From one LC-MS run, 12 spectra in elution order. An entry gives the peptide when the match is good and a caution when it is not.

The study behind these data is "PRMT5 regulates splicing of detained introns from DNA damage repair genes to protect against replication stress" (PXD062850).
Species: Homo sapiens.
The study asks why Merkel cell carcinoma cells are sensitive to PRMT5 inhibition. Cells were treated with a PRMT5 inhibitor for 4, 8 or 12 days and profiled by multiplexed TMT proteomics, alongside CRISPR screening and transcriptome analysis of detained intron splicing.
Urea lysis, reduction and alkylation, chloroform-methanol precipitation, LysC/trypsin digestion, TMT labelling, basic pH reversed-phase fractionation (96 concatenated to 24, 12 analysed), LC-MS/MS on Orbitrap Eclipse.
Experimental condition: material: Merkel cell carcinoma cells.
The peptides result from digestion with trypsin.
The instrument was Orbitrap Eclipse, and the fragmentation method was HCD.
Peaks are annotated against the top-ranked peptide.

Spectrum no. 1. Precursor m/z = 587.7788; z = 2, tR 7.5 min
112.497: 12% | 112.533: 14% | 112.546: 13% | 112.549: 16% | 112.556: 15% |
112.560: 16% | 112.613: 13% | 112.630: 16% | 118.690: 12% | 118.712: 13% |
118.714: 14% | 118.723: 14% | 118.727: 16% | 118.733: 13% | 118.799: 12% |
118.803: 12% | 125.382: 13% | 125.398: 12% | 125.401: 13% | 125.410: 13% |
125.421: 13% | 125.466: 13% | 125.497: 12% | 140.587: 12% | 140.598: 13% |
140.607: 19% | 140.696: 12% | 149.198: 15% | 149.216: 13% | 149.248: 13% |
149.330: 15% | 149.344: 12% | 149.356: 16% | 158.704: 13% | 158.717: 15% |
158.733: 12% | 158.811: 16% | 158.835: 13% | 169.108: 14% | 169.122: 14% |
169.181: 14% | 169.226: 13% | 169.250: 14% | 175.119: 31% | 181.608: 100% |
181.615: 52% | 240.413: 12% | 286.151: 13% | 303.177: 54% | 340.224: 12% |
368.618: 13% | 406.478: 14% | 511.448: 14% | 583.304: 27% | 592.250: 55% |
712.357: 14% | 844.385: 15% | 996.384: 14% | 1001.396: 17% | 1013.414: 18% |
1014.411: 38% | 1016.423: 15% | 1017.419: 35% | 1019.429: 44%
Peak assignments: no ion series assigned
Top hit: no confident match

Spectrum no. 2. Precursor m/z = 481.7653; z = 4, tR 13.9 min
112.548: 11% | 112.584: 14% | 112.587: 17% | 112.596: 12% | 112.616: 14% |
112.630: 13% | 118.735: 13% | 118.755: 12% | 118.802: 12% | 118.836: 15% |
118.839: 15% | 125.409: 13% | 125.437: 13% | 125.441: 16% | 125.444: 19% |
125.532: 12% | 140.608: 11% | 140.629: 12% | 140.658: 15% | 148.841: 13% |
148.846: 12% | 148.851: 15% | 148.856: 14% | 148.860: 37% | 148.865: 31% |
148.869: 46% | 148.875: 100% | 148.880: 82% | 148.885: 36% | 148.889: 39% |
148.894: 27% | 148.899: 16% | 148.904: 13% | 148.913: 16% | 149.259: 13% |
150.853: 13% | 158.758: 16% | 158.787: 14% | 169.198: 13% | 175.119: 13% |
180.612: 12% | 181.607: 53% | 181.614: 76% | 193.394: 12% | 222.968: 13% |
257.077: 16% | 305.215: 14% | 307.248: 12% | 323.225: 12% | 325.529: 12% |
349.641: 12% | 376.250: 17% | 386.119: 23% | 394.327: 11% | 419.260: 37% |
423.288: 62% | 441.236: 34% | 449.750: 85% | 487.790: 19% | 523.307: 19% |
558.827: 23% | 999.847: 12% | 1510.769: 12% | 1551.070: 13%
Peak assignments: no ion series assigned
Top hit: none found

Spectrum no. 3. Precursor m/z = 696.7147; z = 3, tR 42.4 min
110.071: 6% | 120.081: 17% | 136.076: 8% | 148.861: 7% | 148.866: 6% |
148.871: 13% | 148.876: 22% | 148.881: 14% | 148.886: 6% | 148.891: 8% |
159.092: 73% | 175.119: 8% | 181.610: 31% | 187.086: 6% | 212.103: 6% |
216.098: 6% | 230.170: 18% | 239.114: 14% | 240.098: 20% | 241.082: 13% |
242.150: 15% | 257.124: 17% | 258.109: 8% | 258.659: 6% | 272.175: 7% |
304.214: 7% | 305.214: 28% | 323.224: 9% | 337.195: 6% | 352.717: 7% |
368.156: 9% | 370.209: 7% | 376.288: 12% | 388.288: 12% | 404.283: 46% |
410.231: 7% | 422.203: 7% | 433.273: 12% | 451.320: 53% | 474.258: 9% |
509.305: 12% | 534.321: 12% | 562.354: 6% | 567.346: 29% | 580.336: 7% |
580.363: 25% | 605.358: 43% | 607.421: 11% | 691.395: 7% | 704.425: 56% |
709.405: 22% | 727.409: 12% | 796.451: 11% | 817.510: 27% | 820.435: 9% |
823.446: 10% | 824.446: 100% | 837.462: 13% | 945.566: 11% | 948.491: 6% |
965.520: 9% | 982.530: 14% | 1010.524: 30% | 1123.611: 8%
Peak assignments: no ion series assigned
Top hit: unknown

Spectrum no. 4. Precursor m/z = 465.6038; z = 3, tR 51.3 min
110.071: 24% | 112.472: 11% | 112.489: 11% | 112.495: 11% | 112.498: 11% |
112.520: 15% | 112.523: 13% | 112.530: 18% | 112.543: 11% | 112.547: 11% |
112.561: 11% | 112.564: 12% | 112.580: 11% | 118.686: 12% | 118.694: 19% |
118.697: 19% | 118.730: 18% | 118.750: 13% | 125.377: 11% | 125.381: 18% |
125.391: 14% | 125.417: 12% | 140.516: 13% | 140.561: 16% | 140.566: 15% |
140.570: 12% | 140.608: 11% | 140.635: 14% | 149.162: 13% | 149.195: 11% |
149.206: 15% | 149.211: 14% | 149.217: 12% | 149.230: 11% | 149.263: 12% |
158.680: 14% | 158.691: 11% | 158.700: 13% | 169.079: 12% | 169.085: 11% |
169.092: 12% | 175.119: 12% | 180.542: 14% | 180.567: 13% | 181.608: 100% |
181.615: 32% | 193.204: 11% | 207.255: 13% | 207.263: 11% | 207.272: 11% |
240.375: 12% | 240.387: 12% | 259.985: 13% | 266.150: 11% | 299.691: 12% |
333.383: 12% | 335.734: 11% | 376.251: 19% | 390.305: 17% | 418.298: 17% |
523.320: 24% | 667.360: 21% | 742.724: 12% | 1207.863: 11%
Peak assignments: no ion series assigned
Top hit: unidentified

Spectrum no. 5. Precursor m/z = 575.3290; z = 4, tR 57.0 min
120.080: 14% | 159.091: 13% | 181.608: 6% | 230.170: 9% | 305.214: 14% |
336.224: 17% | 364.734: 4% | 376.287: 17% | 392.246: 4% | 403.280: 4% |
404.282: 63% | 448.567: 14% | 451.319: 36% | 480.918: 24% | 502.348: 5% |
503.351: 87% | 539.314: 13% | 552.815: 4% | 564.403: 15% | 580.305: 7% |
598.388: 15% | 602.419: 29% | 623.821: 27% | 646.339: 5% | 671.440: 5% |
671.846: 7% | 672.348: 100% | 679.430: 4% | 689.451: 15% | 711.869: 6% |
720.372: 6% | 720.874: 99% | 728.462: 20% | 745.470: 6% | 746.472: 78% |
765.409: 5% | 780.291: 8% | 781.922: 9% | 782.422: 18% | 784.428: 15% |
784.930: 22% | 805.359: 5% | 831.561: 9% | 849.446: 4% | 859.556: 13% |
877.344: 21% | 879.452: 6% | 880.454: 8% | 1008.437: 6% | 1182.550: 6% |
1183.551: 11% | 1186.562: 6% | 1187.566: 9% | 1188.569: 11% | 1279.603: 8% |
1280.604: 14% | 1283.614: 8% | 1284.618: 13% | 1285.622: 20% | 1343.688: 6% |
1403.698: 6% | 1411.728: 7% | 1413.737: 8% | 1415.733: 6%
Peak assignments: no ion series assigned
Top hit: no confident match

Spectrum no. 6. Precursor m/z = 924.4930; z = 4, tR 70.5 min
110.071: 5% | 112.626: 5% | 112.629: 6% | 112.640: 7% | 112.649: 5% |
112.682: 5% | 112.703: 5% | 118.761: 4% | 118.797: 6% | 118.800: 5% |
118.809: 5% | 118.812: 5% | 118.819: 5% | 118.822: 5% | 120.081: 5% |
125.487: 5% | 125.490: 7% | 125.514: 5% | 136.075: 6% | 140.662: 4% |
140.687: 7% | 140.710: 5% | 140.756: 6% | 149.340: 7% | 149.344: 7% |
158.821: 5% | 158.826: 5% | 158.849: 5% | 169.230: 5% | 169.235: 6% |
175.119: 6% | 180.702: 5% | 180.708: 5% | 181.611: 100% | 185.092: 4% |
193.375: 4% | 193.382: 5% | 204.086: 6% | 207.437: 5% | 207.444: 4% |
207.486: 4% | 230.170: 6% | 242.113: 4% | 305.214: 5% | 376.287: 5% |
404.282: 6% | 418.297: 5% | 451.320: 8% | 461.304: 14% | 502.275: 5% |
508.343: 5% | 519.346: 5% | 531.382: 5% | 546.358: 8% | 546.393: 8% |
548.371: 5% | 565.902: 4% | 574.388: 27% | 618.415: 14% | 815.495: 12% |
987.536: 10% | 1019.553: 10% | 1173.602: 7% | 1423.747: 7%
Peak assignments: 175.119 (y1 +R), 987.536 (y8), 1173.602 (y10 +AD), 1423.747 (y12 +HI), 1019.553 (y18 2+), 404.282 (b1 +(tmtpro)-V), 461.304 (b2 +G), 574.388 (b3 +I), 815.495 (b6 +PSG), 376.287 (a1), 546.393 (a3), 242.113 (PSG internal), 502.275 (PPLHG internal), 110.071 (Imm-H), 120.081 (Imm-F), 305.214 (intact tag)
Top hit: (tmtpro)-VGIPSGLGAEC(cam)PSQPPLHGIHIADNNPFNLLR - probable

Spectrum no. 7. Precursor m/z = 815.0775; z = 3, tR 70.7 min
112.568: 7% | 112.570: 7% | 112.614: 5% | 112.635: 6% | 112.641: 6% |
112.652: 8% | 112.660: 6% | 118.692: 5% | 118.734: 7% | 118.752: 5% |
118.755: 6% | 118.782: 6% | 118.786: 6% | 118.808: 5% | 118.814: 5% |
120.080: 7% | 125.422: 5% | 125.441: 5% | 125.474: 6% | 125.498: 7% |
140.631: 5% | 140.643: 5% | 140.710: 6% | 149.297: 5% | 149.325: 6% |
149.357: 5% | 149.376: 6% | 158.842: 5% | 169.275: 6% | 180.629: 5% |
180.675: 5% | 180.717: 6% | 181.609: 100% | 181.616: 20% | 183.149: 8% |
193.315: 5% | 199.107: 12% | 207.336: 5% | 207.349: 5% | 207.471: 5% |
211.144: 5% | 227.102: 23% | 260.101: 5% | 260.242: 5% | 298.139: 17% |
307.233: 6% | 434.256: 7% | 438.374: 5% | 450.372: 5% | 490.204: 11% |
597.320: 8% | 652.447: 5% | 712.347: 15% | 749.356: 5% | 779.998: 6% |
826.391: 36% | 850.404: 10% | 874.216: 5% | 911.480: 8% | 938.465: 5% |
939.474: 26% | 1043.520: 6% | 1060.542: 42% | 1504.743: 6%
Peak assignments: no ion series assigned
Top hit: none found

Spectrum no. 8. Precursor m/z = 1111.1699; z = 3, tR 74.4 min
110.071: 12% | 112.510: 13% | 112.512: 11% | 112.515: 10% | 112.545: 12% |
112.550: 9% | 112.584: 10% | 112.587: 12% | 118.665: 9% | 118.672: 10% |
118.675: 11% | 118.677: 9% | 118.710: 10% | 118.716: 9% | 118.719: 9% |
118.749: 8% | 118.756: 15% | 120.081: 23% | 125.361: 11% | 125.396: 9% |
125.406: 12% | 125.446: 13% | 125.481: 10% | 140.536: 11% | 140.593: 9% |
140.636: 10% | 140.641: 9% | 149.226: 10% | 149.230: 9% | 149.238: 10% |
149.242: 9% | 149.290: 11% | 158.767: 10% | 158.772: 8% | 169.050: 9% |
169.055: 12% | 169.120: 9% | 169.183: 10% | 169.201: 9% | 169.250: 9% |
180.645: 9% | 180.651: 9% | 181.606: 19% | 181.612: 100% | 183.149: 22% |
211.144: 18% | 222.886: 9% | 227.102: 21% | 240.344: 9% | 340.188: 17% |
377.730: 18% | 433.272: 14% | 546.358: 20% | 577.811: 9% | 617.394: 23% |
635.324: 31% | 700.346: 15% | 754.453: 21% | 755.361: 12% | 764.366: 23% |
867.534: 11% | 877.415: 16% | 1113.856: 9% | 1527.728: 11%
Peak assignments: no ion series assigned
Top hit: none found

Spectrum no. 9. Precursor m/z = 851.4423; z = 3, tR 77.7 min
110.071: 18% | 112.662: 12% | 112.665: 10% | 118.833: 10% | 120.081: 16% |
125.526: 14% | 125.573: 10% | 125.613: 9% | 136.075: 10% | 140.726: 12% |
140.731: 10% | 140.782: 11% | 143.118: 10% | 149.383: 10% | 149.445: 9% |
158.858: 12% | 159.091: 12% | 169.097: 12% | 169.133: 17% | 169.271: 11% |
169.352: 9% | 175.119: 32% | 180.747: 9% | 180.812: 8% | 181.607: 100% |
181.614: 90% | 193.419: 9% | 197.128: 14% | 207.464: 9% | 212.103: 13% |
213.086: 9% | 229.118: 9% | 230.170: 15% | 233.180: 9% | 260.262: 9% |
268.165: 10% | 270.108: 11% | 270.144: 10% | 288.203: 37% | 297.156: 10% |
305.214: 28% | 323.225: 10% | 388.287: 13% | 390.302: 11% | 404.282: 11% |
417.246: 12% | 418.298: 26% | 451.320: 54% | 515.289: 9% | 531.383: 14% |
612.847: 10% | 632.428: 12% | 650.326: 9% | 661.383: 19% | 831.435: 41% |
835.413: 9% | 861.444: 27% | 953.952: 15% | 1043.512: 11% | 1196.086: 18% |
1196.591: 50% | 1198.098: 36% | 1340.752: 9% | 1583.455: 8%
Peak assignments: no ion series assigned
Top hit: unidentified

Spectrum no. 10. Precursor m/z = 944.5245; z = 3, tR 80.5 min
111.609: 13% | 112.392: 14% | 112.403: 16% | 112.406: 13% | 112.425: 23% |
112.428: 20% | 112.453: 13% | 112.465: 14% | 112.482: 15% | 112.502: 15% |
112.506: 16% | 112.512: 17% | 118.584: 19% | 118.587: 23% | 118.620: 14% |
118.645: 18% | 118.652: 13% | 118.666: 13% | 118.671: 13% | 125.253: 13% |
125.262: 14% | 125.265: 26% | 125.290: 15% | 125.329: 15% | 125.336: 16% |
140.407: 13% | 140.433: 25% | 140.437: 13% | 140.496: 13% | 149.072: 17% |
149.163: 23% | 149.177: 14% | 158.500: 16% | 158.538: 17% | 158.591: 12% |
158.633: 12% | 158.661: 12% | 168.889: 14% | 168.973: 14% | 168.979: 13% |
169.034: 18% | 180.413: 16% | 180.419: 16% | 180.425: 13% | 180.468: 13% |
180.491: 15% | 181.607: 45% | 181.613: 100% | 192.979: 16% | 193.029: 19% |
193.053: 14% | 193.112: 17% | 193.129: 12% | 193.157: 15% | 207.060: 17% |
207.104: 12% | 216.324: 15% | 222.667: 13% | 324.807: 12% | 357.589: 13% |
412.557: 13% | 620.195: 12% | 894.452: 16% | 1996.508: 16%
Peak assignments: no ion series assigned
Top hit: not identified

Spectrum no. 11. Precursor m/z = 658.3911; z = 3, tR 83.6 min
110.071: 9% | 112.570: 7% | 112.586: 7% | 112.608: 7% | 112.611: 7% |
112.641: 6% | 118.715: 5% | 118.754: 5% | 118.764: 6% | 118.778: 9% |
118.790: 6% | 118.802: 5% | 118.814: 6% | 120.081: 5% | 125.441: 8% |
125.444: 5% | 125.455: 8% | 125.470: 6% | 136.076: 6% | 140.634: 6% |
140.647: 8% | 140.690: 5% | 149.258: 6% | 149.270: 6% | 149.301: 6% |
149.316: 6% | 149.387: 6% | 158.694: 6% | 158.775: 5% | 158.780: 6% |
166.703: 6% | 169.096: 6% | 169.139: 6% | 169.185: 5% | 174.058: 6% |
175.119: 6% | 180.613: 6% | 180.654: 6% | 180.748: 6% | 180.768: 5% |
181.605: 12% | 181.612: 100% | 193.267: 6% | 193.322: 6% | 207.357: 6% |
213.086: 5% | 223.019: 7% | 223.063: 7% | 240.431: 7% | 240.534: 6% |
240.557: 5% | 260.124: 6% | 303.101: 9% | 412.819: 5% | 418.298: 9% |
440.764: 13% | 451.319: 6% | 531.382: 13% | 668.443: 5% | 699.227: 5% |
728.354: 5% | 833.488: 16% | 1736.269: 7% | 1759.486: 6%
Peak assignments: no ion series assigned
Top hit: not identified

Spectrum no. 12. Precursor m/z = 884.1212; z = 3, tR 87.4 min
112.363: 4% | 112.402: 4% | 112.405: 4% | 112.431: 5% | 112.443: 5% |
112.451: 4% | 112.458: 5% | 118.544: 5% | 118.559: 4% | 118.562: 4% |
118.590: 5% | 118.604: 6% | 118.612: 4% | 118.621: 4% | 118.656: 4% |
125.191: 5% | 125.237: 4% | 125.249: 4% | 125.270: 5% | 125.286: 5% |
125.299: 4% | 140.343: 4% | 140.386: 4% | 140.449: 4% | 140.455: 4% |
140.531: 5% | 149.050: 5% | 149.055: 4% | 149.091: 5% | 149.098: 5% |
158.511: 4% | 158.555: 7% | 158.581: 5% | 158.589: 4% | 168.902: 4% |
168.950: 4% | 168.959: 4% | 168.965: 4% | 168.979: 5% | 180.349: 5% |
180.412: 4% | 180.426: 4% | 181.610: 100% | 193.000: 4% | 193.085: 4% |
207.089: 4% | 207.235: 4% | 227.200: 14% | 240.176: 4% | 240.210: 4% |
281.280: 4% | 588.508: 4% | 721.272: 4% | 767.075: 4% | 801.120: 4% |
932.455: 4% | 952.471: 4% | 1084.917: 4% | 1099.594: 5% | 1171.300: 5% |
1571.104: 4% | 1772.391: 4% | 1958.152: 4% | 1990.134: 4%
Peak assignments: no ion series assigned
Top hit: none found